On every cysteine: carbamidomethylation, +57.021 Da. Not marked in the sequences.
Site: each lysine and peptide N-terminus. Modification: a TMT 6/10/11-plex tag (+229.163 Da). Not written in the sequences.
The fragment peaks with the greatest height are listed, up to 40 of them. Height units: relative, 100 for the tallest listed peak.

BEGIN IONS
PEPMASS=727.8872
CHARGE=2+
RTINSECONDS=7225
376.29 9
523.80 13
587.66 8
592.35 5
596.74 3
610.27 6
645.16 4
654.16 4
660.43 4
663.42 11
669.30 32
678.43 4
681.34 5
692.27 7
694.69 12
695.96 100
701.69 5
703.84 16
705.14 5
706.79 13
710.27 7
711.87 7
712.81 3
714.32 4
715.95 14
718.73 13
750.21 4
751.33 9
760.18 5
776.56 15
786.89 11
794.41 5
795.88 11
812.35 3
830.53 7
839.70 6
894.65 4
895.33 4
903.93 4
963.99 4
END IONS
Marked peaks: y5 = 660.43; y6-NH3 = 714.32; p-H2O(2+) = 718.73; b6 = 894.65
Leading candidate: M[Oxidation]LFSAVEWAR
Posterior probability: 60%
Other candidates: another sequence or form - 40%
Measured neutral mass: 1453.760 Da

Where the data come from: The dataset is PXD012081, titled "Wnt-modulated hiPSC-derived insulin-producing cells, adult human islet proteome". The sample comes from Homo sapiens. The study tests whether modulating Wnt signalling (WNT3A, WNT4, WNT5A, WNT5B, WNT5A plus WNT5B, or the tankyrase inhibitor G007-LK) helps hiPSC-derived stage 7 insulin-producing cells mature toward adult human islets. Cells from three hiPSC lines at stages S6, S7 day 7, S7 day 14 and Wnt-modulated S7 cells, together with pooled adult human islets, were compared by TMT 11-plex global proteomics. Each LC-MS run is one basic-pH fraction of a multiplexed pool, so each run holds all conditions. Proteins were proteolysed with trypsin. Fragmentation: CID; instrument: Orbitrap Fusion. Fragments were measured at unit resolution, so match them within 0.5 m/z.